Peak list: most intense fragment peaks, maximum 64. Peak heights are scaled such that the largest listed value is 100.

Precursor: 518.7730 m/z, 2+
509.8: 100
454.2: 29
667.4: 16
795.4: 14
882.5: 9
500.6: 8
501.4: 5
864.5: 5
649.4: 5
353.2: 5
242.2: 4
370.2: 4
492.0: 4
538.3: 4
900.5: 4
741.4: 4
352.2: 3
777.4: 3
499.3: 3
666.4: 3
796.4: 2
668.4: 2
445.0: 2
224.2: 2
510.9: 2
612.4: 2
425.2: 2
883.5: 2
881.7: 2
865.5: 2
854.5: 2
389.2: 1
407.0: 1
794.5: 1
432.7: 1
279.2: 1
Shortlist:
- ER[+10.0083]EIEQSK[+8.0142] [0.99]
Modified residues: a heavy SILAC label on R2 and a heavy SILAC label on K8; Calculated monoisotopic mass: 1035.5316 Da; Mass error: -0.1 ppm; Matched intensity: 84%; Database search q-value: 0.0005; Source protein: Large ribosomal subunit protein uL29 (rpmC, P66172); Protein positions: 59-66; Organism: Staphylococcus aureus; Precursor neutral mass: 1035.531 Da
Interpreted peaks:
509.8: 100 parent-H2O^2
454.2: 29 y7^2
667.4: 16 b5
795.4: 14 b6
882.5: 9 b7
500.6: 8 n/a
501.4: 5 n/a
864.5: 5 b7-H2O
649.4: 5 b5-H2O
353.2: 5 y3-NH3
242.2: 4 y2
370.2: 4 y3
492.0: 4 n/a
538.3: 4 b4
900.5: 4 n/a
741.4: 4 y6
352.2: 3 y3-H2O
777.4: 3 b6-H2O
499.3: 3 y4
666.4: 3 n/a
796.4: 2 b6 iso1
668.4: 2 b5 iso1
445.0: 2 n/a
224.2: 2 n/a
510.9: 2 n/a
612.4: 2 n/a
425.2: 2 b3
883.5: 2 b7 iso1
881.7: 2 n/a
865.5: 2 n/a
854.5: 2 n/a
389.2: 1 n/a
407.0: 1 n/a
794.5: 1 n/a
432.7: 1 n/a
279.2: 1 b2-NH3

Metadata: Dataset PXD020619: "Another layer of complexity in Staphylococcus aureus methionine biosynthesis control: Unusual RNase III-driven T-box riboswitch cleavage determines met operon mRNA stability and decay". Sample from Staphylococcus aureus subsp. aureus str. Newman. The digestion used trypsin. Fragments were measured at unit resolution, so match them within 0.5 m/z.